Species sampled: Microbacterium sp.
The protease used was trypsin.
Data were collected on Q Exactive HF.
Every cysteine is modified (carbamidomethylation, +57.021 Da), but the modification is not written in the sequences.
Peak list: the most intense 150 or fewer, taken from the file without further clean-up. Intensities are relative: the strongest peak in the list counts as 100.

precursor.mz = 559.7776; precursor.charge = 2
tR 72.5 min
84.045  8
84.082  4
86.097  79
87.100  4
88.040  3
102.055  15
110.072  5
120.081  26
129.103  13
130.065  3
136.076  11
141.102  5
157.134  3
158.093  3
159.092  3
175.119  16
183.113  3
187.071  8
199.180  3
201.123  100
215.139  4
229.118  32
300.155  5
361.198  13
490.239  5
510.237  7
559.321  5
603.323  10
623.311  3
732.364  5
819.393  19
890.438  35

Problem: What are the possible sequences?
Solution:
* DIASEIEWR (near certain, 99%)

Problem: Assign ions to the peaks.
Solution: 201.123 = a2; 86.097 = L/I immonium; 890.438 = y7; 229.118 = b2; 819.393 = y6; 175.119 = y1; 102.055 = E immonium; 361.198 = y2; 603.323 = y4; 84.045 = E-H2O immonium; 490.239 = y3; 300.155 = b3; 732.364 = y5; 87.100 = L/I immonium iso1; 88.040 = a1; 158.093 = y1-NH3; 159.092 = W immonium